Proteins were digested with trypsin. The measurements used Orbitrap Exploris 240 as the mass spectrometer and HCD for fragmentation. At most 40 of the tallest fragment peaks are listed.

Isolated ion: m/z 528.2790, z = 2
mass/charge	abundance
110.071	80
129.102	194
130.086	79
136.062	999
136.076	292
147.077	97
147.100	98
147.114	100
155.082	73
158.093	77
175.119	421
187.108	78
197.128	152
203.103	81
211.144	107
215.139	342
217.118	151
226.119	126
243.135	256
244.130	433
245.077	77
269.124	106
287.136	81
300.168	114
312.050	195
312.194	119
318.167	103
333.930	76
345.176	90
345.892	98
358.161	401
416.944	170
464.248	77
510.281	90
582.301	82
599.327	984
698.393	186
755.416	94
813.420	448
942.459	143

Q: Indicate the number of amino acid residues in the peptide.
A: Length: 9 residues.

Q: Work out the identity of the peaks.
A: 175.12 [y1], 599.33 [y5], 300.17 [y5 2+], 698.39 [y6], 813.42 [y7], 942.46 [y8], 243.14 [b2], 358.16 [b3], 158.09 [y1-NH3], 582.30 [y5-NH3], 215.14 [a2], 197.13 [internal VP], 226.12 [internal PQ], 245.08 [internal ED]

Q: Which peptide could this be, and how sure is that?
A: IEDVPQAQR (0.99)

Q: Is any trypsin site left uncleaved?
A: No, none.

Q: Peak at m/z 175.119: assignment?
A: The signal at m/z 175.119 is annotated y1: the last residue (R), charge 1+.